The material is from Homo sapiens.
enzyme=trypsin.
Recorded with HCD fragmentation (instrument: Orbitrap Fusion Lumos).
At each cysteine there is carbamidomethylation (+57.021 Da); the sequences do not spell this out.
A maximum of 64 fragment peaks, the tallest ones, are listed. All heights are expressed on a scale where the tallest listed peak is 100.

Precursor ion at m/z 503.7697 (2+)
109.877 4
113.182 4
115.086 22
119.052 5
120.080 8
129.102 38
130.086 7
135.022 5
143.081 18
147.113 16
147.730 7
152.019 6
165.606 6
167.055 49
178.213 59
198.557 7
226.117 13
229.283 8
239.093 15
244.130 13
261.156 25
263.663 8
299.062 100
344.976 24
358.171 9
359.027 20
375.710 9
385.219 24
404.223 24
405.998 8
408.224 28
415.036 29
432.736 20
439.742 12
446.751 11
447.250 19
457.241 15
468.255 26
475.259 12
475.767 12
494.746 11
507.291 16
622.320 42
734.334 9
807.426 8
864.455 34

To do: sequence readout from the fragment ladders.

For precursor m/z 503.7697 and charge 2+: neutral mass 1005.525 Da.

Start at 19.018 (water plus a proton) and follow the y series from the C-terminus:
y1 147.113: +128.095 = K
y2 261.156: +114.043 = N
y3 408.224: +147.068 = F
y4 507.291: +99.067 = V
y5 622.320: +115.029 = D
y? 864.455: +242.135 = possibly E + L/I, or K + N (order not shown)
Last y ion to whole peptide (MH+): 142.08 = possibly A + A

b series read N-terminus first; origin at a proton (1.007):
b2 143.081: +142.074 = possibly A + A
b? 385.219: +242.138 = possibly E + L/I, or K + N (order not shown)

These singly charged ions give only part of the sequence: <142.074><242.138>DVFNK.

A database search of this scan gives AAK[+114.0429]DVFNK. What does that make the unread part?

Gap 142.074 -> AA (142.074)
Gap 242.138 -> K[+114.0429] (242.138)
Peptide mass: 1005.524 Da (calculated).

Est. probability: 99%
Peaks accounted for: 115.086 [a2], 120.080 [F immonium], 129.102 [y1-H2O], 130.086 [y1-NH3], 143.081 [b2], 147.113 [y1], 244.130 [y2-NH3], 261.156 [y2], 385.219 [b3], 408.224 [y3], 432.736 [y6²⁺], 457.241 [int K[+114.0429]DV], 468.255 [y7²⁺], 507.291 [y4], 622.320 [y5], 864.455 [y6]